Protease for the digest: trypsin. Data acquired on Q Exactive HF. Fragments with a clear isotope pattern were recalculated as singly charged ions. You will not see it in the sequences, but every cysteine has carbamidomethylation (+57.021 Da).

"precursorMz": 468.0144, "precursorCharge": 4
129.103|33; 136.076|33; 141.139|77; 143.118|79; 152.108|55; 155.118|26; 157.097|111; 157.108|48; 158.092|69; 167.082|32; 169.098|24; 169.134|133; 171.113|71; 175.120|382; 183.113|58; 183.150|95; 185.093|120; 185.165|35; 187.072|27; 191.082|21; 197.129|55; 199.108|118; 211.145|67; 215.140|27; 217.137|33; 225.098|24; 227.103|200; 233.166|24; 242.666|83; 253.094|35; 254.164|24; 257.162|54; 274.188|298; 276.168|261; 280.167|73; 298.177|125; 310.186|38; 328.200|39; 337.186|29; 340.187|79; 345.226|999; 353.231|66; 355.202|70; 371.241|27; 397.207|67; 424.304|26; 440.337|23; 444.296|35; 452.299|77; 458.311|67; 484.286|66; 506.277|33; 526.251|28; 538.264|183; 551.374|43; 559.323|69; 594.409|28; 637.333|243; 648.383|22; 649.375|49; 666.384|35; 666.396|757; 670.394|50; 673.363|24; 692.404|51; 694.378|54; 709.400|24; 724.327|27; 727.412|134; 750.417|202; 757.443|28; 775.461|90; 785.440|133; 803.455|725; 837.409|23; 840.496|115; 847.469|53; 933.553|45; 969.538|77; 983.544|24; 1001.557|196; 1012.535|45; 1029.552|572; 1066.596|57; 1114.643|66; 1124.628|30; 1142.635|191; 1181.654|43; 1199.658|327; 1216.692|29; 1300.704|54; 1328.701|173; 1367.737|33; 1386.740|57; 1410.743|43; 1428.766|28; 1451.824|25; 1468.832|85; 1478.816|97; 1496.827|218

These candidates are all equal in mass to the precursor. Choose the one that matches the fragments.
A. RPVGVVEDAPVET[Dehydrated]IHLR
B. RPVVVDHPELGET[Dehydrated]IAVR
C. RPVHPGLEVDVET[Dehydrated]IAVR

B; RPVVVDHPELGET[Dehydrated]IAVR. b and y ions that find a matching peak: 5 for A, 20 for B and 12 for C.

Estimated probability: 85%
Peak assignments:
mz,ion
143.118,LG-28 internal
157.108,y1-18
158.092,y1-17
169.134,PV-28 internal
171.113,LG internal
175.120,y1
187.072,GE internal
197.129,PV internal
199.108,PE-28 internal
225.098,DH-28 internal
227.103,PE internal
253.094,DH internal
254.164,b2
257.162,y2-17
274.188,y2
328.200,y3-17
340.187,PEL internal
345.226,y3
353.231,b3
355.202,y7-18(2+)
397.207,PELG internal
424.304,a4
452.299,b4
458.311,y4
506.277,y14(3+)
526.251,PELGE internal
551.374,b5
648.383,b6-18
649.375,b6-17
666.396,b6
670.394,y6
709.400,y7-18
727.412,y7
775.461,a7
785.440,b7-18
803.455,b7
840.496,y8
969.538,y9
1001.557,a9
1029.552,b9
1066.596,y10
1114.643,a10
1124.628,b10-18
1142.635,b10
1181.654,b11-18
1199.658,b11
1300.704,a12
1328.701,b12